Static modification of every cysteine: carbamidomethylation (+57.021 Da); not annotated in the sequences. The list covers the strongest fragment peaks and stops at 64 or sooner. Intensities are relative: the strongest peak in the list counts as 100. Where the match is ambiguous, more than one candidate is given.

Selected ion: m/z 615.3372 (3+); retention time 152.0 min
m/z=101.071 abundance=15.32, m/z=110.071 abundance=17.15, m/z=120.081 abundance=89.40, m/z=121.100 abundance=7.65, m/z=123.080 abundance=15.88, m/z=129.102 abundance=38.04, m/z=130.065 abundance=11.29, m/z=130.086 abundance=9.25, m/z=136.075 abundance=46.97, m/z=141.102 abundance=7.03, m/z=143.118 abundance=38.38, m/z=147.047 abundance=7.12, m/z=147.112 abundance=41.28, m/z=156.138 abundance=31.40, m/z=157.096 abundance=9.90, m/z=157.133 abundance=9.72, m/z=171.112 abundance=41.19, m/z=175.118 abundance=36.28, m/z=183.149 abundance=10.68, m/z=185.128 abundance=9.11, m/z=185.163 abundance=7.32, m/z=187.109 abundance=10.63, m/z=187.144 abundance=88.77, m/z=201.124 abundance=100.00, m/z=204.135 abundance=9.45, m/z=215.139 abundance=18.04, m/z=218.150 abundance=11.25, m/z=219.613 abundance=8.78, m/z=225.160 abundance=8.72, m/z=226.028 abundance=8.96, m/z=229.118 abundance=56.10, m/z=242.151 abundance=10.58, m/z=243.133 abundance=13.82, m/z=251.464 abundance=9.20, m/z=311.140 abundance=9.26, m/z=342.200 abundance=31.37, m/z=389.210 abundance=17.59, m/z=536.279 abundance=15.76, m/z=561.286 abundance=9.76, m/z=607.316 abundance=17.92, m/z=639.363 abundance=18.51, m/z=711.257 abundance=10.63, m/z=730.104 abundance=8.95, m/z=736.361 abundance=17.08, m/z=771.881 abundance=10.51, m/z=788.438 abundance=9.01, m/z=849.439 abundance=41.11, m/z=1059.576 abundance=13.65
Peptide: DIILQSNPLLEAFGNAK at M+1 (0.90)
PTMs: none
Bonds covered: 10 of 16
Assignments:
m/z=101.071 abundance=15.32 ion=imm. Q, m/z=110.071 abundance=17.15 ion=unassigned, m/z=120.081 abundance=89.40 ion=imm. F, m/z=121.100 abundance=7.65 ion=unassigned, m/z=123.080 abundance=15.88 ion=unassigned, m/z=129.102 abundance=38.04 ion=y1-H2O, m/z=130.065 abundance=11.29 ion=unassigned, m/z=130.086 abundance=9.25 ion=y1-NH3, m/z=136.075 abundance=46.97 ion=unassigned, m/z=141.102 abundance=7.03 ion=unassigned, m/z=143.118 abundance=38.38 ion=unassigned, m/z=147.047 abundance=7.12 ion=unassigned, m/z=147.112 abundance=41.28 ion=y1, m/z=156.138 abundance=31.40 ion=unassigned, m/z=157.096 abundance=9.90 ion=unassigned, m/z=157.133 abundance=9.72 ion=unassigned, m/z=171.112 abundance=41.19 ion=unassigned, m/z=175.118 abundance=36.28 ion=unassigned, m/z=183.149 abundance=10.68 ion=unassigned, m/z=185.128 abundance=9.11 ion=unassigned, m/z=185.163 abundance=7.32 ion=unassigned, m/z=187.109 abundance=10.63 ion=unassigned, m/z=187.144 abundance=88.77 ion=unassigned, m/z=201.124 abundance=100.00 ion=a2, m/z=204.135 abundance=9.45 ion=unassigned, m/z=215.139 abundance=18.04 ion=int(LE-CO), m/z=218.150 abundance=11.25 ion=y2, m/z=219.613 abundance=8.78 ion=unassigned, m/z=225.160 abundance=8.72 ion=unassigned, m/z=226.028 abundance=8.96 ion=unassigned, m/z=229.118 abundance=56.10 ion=b2, m/z=242.151 abundance=10.58 ion=unassigned, m/z=243.133 abundance=13.82 ion=int(LE), m/z=251.464 abundance=9.20 ion=unassigned, m/z=311.140 abundance=9.26 ion=unassigned, m/z=342.200 abundance=31.37 ion=b3, m/z=389.210 abundance=17.59 ion=y4, m/z=536.279 abundance=15.76 ion=y5, m/z=561.286 abundance=9.76 ion=unassigned, m/z=607.316 abundance=17.92 ion=y6, m/z=639.363 abundance=18.51 ion=unassigned, m/z=711.257 abundance=10.63 ion=unassigned, m/z=730.104 abundance=8.95 ion=unassigned, m/z=736.361 abundance=17.08 ion=y7, m/z=771.881 abundance=10.51 ion=unassigned, m/z=788.438 abundance=9.01 ion=unassigned, m/z=849.439 abundance=41.11 ion=y8, m/z=1059.576 abundance=13.65 ion=y10

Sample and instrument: Source organism: Homo sapiens. Protein digestion was performed with trypsin. These are HCD spectra.